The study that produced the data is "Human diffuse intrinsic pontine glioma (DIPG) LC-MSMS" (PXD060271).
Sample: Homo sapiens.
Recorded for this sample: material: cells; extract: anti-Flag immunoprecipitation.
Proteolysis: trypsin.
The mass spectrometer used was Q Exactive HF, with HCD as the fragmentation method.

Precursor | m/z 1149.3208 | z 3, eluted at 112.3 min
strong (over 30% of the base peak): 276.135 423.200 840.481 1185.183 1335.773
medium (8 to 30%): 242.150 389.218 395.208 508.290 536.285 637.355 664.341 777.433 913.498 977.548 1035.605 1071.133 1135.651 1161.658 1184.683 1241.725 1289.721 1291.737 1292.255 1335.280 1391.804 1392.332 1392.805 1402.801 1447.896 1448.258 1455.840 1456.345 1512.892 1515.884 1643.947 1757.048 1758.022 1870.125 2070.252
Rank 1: GFAFIQLSTIVEAAQLLQILQALHPPLTIDGK (99%)
Mods: none
Formula: C161H261N39O44
Calculated monoisotopic mass: 3444.9385 Da
Intensity explained: 76%
Backbone bonds with an ion: 16 of 31
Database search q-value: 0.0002
Source protein: RNA-binding protein 10 (RBM10, P98175)
Protein positions: 344-375
Organism: Homo sapiens
Observed mass: 3444.941 Da
Order not fixed by the main ion series: G1-A3, T9-I10, V11-Q15, A22-L23, P25-K32
Ion assignments: 242.150 -> int. IQ; 276.135 -> b3; 389.218 -> int. FIQ; 395.208 -> a4; 423.200 -> b4; 508.290 -> a5; 536.285 -> b5; 637.355 -> int. PPLTID; 664.341 -> b6; 777.433 -> b7; 840.481 -> y8; 977.548 -> y9; 1161.658 -> y11; 1184.683 -> y22(2+); 1185.183 -> y22(2+) 13C; 1289.721 -> y12; 1291.737 -> y24(2+); 1335.280 -> y25(2+); 1335.773 -> y25(2+) 13C; 1391.804 -> y26(2+); 1402.801 -> y13; 1455.840 -> y27(2+); 1456.345 -> y27(2+) 13C; 1515.884 -> y14; 1643.947 -> y15; 1757.048 -> y16; 1870.125 -> y17